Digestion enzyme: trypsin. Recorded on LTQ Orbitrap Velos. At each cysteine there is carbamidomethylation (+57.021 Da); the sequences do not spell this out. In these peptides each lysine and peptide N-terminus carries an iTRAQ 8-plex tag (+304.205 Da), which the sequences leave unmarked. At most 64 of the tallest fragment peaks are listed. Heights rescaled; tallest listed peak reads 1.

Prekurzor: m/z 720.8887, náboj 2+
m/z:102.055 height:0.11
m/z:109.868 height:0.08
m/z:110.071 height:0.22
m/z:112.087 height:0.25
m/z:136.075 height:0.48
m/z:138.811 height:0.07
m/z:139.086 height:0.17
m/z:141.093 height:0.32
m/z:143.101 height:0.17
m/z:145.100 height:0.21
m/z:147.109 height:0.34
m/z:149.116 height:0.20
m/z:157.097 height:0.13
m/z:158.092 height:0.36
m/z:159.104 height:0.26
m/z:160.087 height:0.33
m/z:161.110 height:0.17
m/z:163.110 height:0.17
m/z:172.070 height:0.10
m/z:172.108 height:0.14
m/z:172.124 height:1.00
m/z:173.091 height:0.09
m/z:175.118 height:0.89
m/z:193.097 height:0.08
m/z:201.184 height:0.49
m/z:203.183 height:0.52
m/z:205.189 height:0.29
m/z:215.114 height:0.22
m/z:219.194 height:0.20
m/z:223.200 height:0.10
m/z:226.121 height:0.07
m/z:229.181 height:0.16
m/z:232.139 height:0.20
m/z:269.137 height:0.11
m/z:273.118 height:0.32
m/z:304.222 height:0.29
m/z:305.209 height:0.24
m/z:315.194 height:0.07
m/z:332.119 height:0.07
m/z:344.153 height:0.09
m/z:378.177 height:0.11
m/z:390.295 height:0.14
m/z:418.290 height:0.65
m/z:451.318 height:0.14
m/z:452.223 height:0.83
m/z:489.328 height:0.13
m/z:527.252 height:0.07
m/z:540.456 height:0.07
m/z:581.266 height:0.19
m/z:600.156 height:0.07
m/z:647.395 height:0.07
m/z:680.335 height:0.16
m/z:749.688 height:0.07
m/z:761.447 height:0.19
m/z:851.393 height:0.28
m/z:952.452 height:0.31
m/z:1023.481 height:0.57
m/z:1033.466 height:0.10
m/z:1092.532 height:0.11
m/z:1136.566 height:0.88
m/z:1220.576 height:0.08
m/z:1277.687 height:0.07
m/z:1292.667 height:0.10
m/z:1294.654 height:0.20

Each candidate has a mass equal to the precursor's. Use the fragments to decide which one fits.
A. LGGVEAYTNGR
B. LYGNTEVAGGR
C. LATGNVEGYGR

(C)
A count of matched b and y ions gives 4 for A, 4 for B and 12 for C.

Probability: 0.99
Fragment matches: y1 at 175.118, y2 at 232.139, y4 at 452.223, y5 at 581.266, y6 at 680.335, y8 at 851.393, y9 at 952.452, y10 at 1023.481, b1 at 418.290, b2 at 489.328, b4 at 647.395, b5 at 761.447, y1-NH3 at 158.092, y2-NH3 at 215.114, y3-NH3 at 378.177, a1 at 390.295, int TGN at 273.118, int ATGN at 344.153, E immonium at 102.055, R-NH3 immonium at 112.087, Y immonium at 136.075, intact tag at 305.209